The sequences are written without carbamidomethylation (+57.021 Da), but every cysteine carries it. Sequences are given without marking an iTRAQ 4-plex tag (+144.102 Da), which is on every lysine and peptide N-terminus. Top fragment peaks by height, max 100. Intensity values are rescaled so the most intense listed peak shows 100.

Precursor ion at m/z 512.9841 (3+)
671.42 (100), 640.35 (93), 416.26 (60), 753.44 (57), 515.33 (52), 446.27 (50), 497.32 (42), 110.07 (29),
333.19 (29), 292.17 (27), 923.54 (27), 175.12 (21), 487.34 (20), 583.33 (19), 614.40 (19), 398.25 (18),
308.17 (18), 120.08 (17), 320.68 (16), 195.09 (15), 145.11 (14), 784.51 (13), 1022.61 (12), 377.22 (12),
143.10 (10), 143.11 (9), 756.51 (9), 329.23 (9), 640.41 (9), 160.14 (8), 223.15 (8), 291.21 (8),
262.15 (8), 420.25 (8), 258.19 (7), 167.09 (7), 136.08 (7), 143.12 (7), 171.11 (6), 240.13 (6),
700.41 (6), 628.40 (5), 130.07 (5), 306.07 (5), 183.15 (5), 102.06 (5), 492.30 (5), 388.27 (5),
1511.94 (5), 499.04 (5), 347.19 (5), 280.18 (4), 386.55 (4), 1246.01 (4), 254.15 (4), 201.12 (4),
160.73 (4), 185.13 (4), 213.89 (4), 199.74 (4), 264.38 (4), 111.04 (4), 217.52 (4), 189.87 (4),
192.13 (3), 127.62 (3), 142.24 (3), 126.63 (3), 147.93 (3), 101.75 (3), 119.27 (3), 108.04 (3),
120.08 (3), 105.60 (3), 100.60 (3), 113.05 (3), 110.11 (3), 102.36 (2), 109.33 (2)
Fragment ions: 110.07 (imm. H), 143.12 (int GI-CO), 145.11 (tag ion), 167.09 (int GH-CO), 171.11 (int GI), 175.12 (y1), 185.13 (int LA), 195.09 (int GH), 258.19 (b1), 262.15 (y2), 292.17 (y5++), 308.17 (int LGH), 320.68 (y6++), 329.23 (b2), 333.19 (y3), 377.22 (y7++), 388.27 (a3), 398.25 (b3-H2O), 416.26 (b3), 446.27 (y4), 487.34 (a4), 497.32 (b4-H2O), 515.33 (b4), 583.33 (y5), 614.40 (b5), 640.35 (y6), 671.42 (b6), 753.44 (y7), 756.51 (a7), 784.51 (b7), 923.54 (y9), 1022.61 (y10)
Peptide call: IASVVGILGHLASR - 99%
PTMs: only the fixed ones
Chemical formula: C66[13C]3H121N20[15N]O18
Calculated mass: 1535.9269 Da
Bonds covered: 13 of 13
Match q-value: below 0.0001
Taxon: Mus musculus

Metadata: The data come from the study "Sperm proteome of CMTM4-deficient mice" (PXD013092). Source species: Mus musculus. Sample conditions: material: sperm; itraq mix: Cmtm4 knockout and wild type. Cleaved with trypsin. The measurements were made on Q Exactive.